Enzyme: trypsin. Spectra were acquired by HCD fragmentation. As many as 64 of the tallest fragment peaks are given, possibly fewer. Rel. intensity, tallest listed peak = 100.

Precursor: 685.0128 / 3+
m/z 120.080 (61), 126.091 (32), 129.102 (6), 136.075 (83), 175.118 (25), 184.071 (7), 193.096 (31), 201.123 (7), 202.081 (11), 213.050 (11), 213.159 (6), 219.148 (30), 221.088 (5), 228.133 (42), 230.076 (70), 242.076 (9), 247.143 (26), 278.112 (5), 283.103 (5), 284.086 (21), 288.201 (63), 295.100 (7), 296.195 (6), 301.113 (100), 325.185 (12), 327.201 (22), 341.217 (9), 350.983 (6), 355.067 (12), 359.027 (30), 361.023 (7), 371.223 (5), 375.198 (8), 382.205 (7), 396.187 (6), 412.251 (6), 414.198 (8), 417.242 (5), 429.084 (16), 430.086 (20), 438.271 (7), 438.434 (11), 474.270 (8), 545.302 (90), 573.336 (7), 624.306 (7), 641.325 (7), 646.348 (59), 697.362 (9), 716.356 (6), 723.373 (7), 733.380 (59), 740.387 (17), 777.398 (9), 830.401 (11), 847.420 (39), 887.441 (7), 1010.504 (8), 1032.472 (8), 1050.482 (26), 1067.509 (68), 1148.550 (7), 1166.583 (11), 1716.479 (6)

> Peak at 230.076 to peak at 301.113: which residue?
Measured gap 71.037 versus residue mass 71.037: a match to alanine (A).

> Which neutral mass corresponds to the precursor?
In daltons, 2052.017, from (m/z − 1.00728) × 3.

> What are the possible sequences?
1. NDAIGK(ac)VFVGYNSTGAELR, 0.99

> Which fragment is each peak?
b3 301.113, y5 545.302, immonium Y 136.075, b2 230.076, y10 1067.509, y2 288.201, immonium F 120.080, y6 646.348, y7 733.380, internal-GK(ac) 228.133, y8 847.420, immonium K(ac)-NH3 126.091, internal-VF-CO 219.148, internal-VF 247.143, y10-NH3 1050.482, y1 175.118, internal-GK(ac)V 327.201, b3-NH3 284.086, b7 740.387, y8-NH3 830.401, y11 1166.583, b2-NH3 213.050, a2 202.081, internal-IGK(ac) 341.217, internal-GK(ac)VF 474.270, b4 414.198, b6 641.325, b7-NH3 723.373, b6-NH3 624.306, y11-H2O 1148.550, b4-H2O 396.187, y7-NH3 716.356, internal-AIGK(ac) 412.251, y3 417.242, internal-YN 278.112, b3-H2O 283.103